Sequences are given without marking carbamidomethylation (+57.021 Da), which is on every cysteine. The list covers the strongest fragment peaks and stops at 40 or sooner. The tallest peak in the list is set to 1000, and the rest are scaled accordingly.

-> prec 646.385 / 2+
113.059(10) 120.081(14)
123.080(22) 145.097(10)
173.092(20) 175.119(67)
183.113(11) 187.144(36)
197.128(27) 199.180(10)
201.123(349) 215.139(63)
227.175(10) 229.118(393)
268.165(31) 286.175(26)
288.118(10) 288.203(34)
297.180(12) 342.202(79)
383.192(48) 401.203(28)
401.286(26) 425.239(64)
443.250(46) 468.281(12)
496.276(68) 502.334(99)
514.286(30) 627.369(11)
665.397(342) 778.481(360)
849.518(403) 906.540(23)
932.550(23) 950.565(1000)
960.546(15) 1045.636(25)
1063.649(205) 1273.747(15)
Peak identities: y1 175.119, y2 288.203, y3 401.286, y4 502.334, y5 665.397, y6 778.481, y7 849.518, y8 950.565, y9 1063.649, b2 229.118, b3 342.202, b4 443.250, b5 514.286, b6 627.369, y8-H2O 932.550, y9-H2O 1045.636, b4-H2O 425.239, b5-H2O 496.276, a2 201.123, int. TA-CO 145.097, int. TA 173.092, int. IT-CO 187.144, int. IT-H2O 197.128, int. LI-CO 199.180, int. IT 215.139, int. LI 227.175, int. ITA-H2O 268.165, int. ITA 286.175
Assignment: DLITALYTLLR
Reliability: 99%
Chemical formula: C60H102N14O17
Calculated monoisotopic mass: 1290.7547 Da
Explained intensity: 95%
Neutral mass: 1290.755 Da

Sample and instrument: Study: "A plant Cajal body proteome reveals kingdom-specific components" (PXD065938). The biological source of the sample is Nicotiana benthamiana. The sample: material: leaf nuclear fractions and isolated Cajal bodies; extract: fluorescence-activated sorted nuclei and particles, crosslink reversed; method: label-free, Orbitrap Exploris 480, top20 HCD; pooled peak list. Protease: trypsin. Fragment peaks have been charge-reduced to 1+ wherever their charge could be determined.